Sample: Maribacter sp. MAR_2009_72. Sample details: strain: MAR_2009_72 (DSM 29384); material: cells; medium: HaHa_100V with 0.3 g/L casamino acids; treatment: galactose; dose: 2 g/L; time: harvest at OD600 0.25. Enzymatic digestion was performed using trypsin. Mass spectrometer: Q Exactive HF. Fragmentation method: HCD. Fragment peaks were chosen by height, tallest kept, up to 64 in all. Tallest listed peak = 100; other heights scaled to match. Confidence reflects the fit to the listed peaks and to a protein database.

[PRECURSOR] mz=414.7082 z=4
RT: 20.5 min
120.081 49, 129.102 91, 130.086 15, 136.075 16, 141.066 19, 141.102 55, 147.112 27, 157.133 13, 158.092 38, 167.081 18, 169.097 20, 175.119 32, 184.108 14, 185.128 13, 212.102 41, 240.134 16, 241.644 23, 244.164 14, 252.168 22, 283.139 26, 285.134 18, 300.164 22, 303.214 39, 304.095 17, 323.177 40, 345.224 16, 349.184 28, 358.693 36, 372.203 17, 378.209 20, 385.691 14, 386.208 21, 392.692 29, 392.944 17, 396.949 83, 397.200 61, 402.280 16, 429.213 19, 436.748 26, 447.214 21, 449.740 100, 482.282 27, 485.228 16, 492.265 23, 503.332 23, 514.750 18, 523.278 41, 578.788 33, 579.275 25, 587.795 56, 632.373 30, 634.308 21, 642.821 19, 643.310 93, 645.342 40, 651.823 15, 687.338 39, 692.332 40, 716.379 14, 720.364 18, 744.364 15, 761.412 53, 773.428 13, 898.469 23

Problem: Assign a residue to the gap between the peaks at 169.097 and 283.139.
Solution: Taking the difference yields 114.042, in agreement with asparagine (N), residue mass 114.043.

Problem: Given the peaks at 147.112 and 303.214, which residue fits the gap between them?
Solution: Subtraction gives 156.102, which matches the residue mass of arginine (R) (156.101).

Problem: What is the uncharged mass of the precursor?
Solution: Subtract 1.00728 from the m/z and multiply the result by 4: 1654.804 Da.

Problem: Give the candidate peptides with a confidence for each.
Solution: APNAQEFHEETVRK
Match probability: 99%

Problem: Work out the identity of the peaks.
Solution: y1 (147.112), y2 (303.214), y3 (402.280), y4 (503.332), y4(2+) (252.168), y5 (632.373), y6 (761.412), y7 (898.469), y7(2+) (449.740), y7(3+) (300.164), y8(2+) (523.278), y8(3+) (349.184), y9(2+) (587.795), y10(2+) (651.823), y11(2+) (687.338), y12(2+) (744.364), y13(4+) (396.949), b2 (169.097), b3 (283.139), y1-H2O (129.102), y1-NH3 (130.086), y6-H2O(2+) (372.203), y9-H2O(2+) (578.788), y9-NH3(2+) (579.275), y10-H2O(2+) (642.821), y10-NH3(2+) (643.310), a2 (141.102), internal PN-CO (184.108), internal PN (212.102), internal FH (285.134), imm. F (120.081), y13(4+) 13C (397.200)